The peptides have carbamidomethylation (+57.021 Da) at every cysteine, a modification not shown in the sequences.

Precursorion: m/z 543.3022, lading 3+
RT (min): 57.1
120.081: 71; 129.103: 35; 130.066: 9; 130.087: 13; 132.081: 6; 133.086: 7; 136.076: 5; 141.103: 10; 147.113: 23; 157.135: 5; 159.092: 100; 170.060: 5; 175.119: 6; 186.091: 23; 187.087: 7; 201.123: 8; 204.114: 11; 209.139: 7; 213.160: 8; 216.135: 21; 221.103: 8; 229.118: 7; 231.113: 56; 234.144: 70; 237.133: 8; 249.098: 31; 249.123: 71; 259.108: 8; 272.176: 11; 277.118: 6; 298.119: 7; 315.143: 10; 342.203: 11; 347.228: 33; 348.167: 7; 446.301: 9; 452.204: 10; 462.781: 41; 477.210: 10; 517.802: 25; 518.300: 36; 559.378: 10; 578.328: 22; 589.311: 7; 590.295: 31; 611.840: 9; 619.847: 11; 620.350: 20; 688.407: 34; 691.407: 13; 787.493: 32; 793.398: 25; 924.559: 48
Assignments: immonium F = 120.081 | y1-18 = 129.103 | y1-17 = 130.087 | y1 = 147.113 | immonium W = 159.092 | internal LS = 201.123 | internal HV-28 = 209.139 | internal LV = 213.160 | y2-18 = 216.135 | internal VE = 229.118 | y2 = 234.144 | internal HV = 237.133 | a2 = 249.123 | b2-18 = 259.108 | b2 = 277.118 | internal WQ = 315.143 | internal VEL = 342.203 | y3 = 347.228 | y4 = 446.301 | internal WQH = 452.204 | y8^2+ = 462.781 | y9-18^2+ = 517.802 | y9-17^2+ = 518.300 | y5 = 559.378 | y10^2+ = 619.847 | y7 = 787.493 | y8 = 924.559
Possible peptides:
#1 EFLWQHVELVLSK, 0.99
Modifications: none
Calculated monoisotopic mass: 1626.8770 Da
Error: +4.8 ppm
Intensity explained: 66%
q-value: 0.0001
Measured neutral mass: 1626.885 Da

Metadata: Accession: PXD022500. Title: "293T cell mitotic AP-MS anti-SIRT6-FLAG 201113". Biological source: Homo sapiens. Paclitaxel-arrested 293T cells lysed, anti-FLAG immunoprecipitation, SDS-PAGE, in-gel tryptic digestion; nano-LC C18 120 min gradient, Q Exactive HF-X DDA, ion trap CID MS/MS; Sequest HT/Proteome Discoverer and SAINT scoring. Experimental condition: strain: HEK293T; material: cells; treatment: paclitaxel (mitotic arrest); time: mitosis; medium: DMEM with 10% fetal bovine serum; extract: anti-FLAG immunoprecipitation, in-gel digest. Proteins were proteolysed with trypsin. Peptide fragmentation: HCD.